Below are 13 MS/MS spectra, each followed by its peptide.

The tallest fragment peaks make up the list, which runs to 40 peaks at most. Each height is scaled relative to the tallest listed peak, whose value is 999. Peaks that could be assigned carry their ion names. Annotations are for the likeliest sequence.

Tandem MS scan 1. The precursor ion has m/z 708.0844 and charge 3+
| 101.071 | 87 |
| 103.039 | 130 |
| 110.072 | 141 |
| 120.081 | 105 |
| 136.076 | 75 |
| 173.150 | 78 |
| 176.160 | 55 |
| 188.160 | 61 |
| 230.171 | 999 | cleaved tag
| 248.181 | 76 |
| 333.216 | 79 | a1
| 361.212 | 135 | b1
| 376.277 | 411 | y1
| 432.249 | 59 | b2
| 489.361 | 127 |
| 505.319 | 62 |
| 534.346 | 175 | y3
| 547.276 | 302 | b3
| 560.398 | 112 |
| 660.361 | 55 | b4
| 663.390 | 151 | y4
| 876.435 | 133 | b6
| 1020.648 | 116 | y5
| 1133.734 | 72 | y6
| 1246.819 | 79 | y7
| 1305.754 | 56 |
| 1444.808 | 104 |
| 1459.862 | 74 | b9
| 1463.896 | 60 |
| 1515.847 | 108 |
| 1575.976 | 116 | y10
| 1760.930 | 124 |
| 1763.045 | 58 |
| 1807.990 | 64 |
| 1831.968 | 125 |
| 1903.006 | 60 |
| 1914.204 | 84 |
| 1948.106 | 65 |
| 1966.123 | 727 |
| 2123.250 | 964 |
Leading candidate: [TMT6plex]-MADLSELLK[TMT6plex]EGTK[TMT6plex]
Estimated confidence: secure
Modifications: a TMT 6/10/11-plex tag on the N-terminus, a TMT 6/10/11-plex tag on K9 and a TMT 6/10/11-plex tag on K13 | Elemental formula: C85[13C]12H167N18[15N]3O28S | Calculated mass: 2121.2324 Da | Explained intensity: 44% | Taxon: Homo sapiens | Neutral mass: 2121.231 Da | Order taken from the database: S5-E6, G11-T12

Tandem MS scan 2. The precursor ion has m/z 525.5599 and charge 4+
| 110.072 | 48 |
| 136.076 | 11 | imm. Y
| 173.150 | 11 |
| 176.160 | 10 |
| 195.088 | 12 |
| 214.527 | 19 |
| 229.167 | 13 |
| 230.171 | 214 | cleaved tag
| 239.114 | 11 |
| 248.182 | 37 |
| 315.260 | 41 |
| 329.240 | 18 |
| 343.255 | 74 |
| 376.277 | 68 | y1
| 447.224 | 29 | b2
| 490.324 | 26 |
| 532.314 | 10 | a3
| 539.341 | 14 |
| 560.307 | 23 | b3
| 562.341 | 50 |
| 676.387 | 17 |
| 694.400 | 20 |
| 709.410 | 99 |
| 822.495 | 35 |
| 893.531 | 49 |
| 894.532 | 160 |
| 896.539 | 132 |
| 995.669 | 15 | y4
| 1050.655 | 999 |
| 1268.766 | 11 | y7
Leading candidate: [TMT6plex]-GC[Carbamidomethyl]LVTASADK[TMT6plex]YVK[TMT6plex]
Estimated confidence: probable
Modifications: a TMT 6/10/11-plex tag on the N-terminus, carbamidomethylation on C2, a TMT 6/10/11-plex tag on K10 and a TMT 6/10/11-plex tag on K13 | Elemental formula: C85[13C]12H162N19[15N]3O26S | Calculated mass: 2098.2065 Da | Explained intensity: 17% | Taxon: Homo sapiens | Neutral mass: 2098.210 Da | Order taken from the database: G1-C2, V4-A6, S7-D9, K10-V12

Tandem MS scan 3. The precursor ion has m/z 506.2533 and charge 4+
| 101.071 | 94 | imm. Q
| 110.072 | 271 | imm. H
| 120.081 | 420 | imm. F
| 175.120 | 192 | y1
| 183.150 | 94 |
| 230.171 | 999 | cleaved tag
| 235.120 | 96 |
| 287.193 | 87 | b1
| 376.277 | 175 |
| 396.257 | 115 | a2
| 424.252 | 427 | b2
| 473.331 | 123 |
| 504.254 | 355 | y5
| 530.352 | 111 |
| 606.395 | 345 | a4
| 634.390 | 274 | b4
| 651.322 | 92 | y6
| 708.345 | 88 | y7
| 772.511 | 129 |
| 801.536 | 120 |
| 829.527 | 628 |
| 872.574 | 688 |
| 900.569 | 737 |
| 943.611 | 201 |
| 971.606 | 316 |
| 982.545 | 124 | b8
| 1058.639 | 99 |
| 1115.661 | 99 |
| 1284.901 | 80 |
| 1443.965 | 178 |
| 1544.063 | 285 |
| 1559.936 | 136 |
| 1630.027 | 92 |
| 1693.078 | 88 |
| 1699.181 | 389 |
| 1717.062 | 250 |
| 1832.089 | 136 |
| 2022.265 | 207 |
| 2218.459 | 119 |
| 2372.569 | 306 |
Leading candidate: [TMT6plex]-GHPIPHGGM[Oxidation]QGGFGGQSR
Estimated confidence: probable
Modifications: a TMT 6/10/11-plex tag on the N-terminus and oxidation on M9 | Elemental formula: C83[13C]4H133N28[15N]O25S | Calculated mass: 2020.9853 Da | Explained intensity: 40% | Taxon: Homo sapiens | Neutral mass: 2020.984 Da | Order taken from the database: P3-I4, P5-G8, M9-G11, G14-S17

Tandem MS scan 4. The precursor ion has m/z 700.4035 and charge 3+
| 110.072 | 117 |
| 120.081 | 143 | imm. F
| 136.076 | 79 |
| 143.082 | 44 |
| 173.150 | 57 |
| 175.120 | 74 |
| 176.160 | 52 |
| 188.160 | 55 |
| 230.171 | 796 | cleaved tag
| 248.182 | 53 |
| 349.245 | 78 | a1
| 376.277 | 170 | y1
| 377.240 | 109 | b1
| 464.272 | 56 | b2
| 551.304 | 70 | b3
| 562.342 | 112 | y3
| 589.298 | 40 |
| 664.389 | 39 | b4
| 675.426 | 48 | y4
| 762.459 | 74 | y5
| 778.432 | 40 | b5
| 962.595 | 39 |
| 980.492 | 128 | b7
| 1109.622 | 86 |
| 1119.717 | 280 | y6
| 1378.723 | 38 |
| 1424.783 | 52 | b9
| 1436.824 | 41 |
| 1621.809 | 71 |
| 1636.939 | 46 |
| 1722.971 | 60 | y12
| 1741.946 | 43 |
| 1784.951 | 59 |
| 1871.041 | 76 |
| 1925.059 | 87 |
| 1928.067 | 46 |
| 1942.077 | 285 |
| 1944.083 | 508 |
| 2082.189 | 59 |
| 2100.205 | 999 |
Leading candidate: [TMT6plex]-FSSINSDK[TMT6plex]SLGEK[TMT6plex]
Estimated confidence: secure
Modifications: a TMT 6/10/11-plex tag on the N-terminus, a TMT 6/10/11-plex tag on K8 and a TMT 6/10/11-plex tag on K13 | Elemental formula: C84[13C]12H158N19[15N]3O29 | Calculated mass: 2098.1879 Da | Explained intensity: 42% | Taxon: Homo sapiens | Neutral mass: 2098.189 Da | Order taken from the database: S6-D7, G11-E12

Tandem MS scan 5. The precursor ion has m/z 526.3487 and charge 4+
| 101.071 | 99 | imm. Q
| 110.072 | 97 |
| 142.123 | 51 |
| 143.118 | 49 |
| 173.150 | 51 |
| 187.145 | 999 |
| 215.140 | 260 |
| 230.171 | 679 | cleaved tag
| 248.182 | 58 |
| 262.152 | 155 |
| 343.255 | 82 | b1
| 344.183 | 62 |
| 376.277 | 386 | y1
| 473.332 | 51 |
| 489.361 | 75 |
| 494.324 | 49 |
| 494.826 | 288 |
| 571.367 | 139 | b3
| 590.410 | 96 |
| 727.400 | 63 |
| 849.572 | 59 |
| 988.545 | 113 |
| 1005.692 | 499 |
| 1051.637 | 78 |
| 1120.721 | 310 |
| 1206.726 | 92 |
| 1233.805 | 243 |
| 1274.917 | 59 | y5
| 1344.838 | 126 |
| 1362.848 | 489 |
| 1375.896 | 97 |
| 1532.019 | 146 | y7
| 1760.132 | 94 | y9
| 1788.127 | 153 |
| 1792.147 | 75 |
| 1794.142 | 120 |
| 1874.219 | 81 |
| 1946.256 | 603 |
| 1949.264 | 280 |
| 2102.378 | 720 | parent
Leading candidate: [TMT6plex]-LLDQEAK[TMT6plex]LK[TMT6plex]K[TMT6plex]
Estimated confidence: probable
Modifications: a TMT 6/10/11-plex tag on the N-terminus, a TMT 6/10/11-plex tag on K7, a TMT 6/10/11-plex tag on K9 and a TMT 6/10/11-plex tag on K10 | Elemental formula: C85[13C]16H176N18[15N]4O24 | Calculated mass: 2101.3646 Da | Explained intensity: 29% | Taxon: Homo sapiens | Neutral mass: 2101.366 Da | Order taken from the database: L2-D3, Q4-E5, A6-K9

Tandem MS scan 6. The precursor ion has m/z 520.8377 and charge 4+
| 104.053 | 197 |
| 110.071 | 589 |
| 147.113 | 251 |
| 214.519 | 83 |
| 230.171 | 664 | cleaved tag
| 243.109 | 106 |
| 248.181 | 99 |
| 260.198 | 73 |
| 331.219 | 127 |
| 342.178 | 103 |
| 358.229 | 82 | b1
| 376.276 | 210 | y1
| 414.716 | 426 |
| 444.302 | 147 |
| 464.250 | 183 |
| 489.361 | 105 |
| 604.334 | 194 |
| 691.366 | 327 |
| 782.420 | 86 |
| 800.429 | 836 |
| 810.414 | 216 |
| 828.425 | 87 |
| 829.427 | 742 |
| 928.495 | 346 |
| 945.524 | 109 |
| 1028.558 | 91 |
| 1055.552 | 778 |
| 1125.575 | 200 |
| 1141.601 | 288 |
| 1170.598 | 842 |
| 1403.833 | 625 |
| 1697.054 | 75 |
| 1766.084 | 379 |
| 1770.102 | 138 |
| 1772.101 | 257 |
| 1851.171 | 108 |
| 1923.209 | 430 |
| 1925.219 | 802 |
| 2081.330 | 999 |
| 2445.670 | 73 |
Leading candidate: [TMT6plex]-QEYVK[TMT6plex]LQK[TMT6plex]K[TMT6plex]
Estimated confidence: probable
Modifications: a TMT 6/10/11-plex tag on the N-terminus, a TMT 6/10/11-plex tag on K5, a TMT 6/10/11-plex tag on K8 and a TMT 6/10/11-plex tag on K9 | Elemental formula: C85[13C]16H170N18[15N]4O23 | Calculated mass: 2079.3227 Da | Explained intensity: 8% | Taxon: Homo sapiens | Neutral mass: 2079.322 Da | Order taken from the database: E2-K8

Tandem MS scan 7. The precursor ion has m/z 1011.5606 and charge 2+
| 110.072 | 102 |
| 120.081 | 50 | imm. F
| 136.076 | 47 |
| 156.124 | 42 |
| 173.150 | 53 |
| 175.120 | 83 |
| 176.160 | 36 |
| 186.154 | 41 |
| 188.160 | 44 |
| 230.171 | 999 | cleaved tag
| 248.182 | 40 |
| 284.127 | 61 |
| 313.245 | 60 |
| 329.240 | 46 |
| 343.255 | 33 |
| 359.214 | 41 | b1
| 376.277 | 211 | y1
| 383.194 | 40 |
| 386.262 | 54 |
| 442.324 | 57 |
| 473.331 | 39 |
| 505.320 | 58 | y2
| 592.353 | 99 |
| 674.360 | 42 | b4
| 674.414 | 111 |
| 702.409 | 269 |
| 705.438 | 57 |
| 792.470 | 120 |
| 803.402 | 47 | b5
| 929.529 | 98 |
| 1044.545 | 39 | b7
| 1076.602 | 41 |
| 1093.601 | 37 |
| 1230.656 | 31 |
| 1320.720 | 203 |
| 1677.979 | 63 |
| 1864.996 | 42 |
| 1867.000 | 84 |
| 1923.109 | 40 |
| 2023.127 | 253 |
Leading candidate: [TMT6plex]-ELSDEIQVQVFEK[TMT6plex]
Estimated confidence: probable
Modifications: a TMT 6/10/11-plex tag on the N-terminus and a TMT 6/10/11-plex tag on K13 | Elemental formula: C85[13C]8H150N18[15N]2O29 | Calculated mass: 2021.1087 Da | Explained intensity: 38% | Taxon: Homo sapiens | Neutral mass: 2021.107 Da | Order taken from the database: L2-D4, I6-Q7, V8-F11

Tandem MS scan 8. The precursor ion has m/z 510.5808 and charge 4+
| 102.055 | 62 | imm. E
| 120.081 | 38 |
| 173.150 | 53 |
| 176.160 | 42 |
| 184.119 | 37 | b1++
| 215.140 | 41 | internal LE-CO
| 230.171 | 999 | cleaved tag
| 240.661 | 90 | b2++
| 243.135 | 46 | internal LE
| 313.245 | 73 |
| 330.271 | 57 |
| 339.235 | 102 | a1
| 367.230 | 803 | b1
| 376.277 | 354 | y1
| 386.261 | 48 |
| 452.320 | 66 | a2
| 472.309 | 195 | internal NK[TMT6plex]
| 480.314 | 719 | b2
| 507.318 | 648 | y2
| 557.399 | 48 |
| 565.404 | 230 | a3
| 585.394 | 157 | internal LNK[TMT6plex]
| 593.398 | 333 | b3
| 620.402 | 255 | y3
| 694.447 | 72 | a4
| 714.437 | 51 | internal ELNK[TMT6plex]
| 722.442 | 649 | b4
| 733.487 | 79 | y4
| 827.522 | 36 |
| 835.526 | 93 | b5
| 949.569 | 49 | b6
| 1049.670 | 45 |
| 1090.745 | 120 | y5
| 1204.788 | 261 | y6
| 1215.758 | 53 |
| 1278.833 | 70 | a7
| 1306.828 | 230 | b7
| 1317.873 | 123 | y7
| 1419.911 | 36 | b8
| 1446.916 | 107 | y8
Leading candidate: [TMT6plex]-HLLELNK[TMT6plex]LIMK[TMT6plex]
Estimated confidence: secure
Modifications: a TMT 6/10/11-plex tag on the N-terminus, a TMT 6/10/11-plex tag on K7 and a TMT 6/10/11-plex tag on K11 | Elemental formula: C86[13C]12H170N19[15N]3O21S | Calculated mass: 2038.2945 Da | Explained intensity: 93% | Taxon: Homo sapiens | Neutral mass: 2038.294 Da | Order taken from the database: none

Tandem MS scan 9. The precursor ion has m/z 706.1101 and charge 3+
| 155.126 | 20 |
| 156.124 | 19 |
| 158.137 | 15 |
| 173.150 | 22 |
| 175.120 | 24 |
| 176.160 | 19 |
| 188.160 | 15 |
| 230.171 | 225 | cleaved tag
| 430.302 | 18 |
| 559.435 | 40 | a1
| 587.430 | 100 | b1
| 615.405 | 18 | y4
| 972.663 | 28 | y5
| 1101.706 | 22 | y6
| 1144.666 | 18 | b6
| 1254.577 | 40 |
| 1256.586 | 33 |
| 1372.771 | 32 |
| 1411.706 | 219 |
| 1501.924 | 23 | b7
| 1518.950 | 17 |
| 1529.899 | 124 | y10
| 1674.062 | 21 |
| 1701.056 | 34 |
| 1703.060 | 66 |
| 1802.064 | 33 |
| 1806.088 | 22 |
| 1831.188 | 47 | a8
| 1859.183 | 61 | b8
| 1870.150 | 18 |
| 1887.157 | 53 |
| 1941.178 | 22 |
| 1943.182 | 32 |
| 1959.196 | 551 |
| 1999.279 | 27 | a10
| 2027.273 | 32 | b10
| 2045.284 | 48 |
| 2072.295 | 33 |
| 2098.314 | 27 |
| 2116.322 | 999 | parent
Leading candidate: [TMT6plex]-K[TMT6plex]PTTEEK[TMT6plex]K[TMT6plex]PAA
Estimated confidence: probable
Modifications: a TMT 6/10/11-plex tag on the N-terminus, a TMT 6/10/11-plex tag on K1, a TMT 6/10/11-plex tag on K7 and a TMT 6/10/11-plex tag on K8 | Elemental formula: C84[13C]16H170N18[15N]4O26 | Calculated mass: 2115.3075 Da | Explained intensity: 55% | Taxon: Homo sapiens | Neutral mass: 2115.308 Da | Order taken from the database: P2-E5, P9-A10

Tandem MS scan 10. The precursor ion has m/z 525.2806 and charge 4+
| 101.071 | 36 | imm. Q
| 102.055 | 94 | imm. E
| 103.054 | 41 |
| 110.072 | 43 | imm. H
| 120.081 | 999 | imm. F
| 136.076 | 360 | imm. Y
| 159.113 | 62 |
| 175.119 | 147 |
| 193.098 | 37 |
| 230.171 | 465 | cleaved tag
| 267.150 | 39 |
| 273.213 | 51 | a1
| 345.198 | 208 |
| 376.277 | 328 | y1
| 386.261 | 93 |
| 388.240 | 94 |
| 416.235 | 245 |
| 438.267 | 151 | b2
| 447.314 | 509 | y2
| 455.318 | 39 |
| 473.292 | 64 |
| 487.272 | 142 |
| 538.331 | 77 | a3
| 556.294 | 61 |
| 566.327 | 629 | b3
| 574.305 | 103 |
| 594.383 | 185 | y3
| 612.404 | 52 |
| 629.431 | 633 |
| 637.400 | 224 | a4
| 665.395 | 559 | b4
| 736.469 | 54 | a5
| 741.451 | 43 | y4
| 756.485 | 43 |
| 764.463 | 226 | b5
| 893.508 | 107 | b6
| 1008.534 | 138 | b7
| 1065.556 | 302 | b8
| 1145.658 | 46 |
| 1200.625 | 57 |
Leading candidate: [TMT6plex]-AHQVVEDGYEFFAK[TMT6plex]
Estimated confidence: secure
Modifications: a TMT 6/10/11-plex tag on the N-terminus and a TMT 6/10/11-plex tag on K14 | Elemental formula: C92[13C]8H146N20[15N]2O27 | Calculated mass: 2097.0937 Da | Explained intensity: 72% | Neutral mass: 2097.093 Da | Order taken from the database: A1-H2, Y9-E10

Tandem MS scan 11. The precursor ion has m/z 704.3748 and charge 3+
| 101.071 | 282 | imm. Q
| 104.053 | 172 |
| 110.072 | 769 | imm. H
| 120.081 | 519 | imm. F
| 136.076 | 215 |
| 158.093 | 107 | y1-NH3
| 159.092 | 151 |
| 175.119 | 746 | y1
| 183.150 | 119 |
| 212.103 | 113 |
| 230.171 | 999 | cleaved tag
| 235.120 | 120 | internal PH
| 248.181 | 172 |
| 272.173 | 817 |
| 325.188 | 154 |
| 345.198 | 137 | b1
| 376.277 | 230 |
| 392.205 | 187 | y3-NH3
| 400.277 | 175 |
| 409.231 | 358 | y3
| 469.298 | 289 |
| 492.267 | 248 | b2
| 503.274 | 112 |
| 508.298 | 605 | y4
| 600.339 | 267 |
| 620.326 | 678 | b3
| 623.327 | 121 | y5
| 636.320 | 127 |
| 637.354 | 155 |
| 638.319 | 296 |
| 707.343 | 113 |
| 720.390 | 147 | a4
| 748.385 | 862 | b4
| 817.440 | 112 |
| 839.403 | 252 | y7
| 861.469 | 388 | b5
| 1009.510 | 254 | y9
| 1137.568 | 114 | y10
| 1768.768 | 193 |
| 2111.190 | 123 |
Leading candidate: [TMT6plex]-DFQQLLQGISEDVPHR
Estimated confidence: secure
Modifications: a TMT 6/10/11-plex tag on the N-terminus | Elemental formula: C90[13C]4H148N25[15N]O29 | Calculated mass: 2110.1010 Da | Explained intensity: 66% | Taxon: Homo sapiens | Neutral mass: 2110.103 Da | Order taken from the database: G8-I9, S10-E11, P14-H15

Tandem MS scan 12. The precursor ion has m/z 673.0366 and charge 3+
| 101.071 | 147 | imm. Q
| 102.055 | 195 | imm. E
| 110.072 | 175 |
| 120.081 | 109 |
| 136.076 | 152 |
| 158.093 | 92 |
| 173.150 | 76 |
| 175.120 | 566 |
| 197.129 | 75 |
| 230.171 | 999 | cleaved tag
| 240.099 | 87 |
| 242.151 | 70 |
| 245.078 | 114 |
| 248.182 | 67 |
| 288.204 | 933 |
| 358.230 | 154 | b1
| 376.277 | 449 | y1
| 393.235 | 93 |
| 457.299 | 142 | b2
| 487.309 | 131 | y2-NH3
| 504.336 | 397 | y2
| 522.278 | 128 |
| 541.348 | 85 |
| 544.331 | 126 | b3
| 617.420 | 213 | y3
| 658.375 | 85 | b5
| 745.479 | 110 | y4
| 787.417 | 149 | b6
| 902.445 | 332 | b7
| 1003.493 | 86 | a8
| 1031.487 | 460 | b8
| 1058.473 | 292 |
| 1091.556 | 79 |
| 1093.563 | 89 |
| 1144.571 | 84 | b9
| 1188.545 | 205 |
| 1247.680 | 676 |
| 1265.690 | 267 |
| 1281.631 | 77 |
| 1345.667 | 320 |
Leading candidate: [TMT6plex]-QVSGGEDEIQQLQK[TMT6plex]
Estimated confidence: secure
Modifications: a TMT 6/10/11-plex tag on the N-terminus and a TMT 6/10/11-plex tag on K14 | Elemental formula: C80[13C]8H147N21[15N]2O30 | Calculated mass: 2016.0893 Da | Explained intensity: 47% | Taxon: Homo sapiens | Neutral mass: 2016.088 Da | Order taken from the database: none

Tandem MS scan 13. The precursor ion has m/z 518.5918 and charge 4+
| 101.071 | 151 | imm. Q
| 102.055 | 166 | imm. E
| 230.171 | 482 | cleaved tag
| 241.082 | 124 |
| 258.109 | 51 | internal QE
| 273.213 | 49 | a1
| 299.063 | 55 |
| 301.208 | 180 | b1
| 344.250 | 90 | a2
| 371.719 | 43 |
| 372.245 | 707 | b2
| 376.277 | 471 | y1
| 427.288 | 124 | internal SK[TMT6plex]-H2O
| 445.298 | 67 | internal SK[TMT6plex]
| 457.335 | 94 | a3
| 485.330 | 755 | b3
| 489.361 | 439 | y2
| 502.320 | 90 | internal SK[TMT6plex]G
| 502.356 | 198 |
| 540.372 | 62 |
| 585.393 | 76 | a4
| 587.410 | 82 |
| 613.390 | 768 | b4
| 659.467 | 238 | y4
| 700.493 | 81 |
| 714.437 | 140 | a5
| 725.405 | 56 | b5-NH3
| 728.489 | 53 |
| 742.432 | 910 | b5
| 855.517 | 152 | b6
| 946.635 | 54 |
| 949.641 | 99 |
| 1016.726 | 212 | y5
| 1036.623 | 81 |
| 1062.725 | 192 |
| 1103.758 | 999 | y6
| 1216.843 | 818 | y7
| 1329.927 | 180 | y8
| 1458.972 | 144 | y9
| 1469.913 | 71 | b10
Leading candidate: [TMT6plex]-AALQELLSK[TMT6plex]GLIK[TMT6plex]
Estimated confidence: secure
Modifications: a TMT 6/10/11-plex tag on the N-terminus, a TMT 6/10/11-plex tag on K9 and a TMT 6/10/11-plex tag on K13 | Elemental formula: C87[13C]12H174N19[15N]3O24 | Calculated mass: 2070.3385 Da | Explained intensity: 89% | Taxon: Homo sapiens | Neutral mass: 2070.338 Da | Order taken from the database: none

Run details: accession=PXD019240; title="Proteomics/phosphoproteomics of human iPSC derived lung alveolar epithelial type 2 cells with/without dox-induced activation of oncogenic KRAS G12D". The sample comes from Homo sapiens. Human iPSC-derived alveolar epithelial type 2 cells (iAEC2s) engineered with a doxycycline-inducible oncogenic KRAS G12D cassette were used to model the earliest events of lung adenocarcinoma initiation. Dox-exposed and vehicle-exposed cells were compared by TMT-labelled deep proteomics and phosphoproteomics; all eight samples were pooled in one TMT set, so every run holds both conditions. The digest was prepared with trypsin. The instrument in this experiment was Q Exactive HF-X. The software merged each recognised isotope cluster into one peak at charge 1.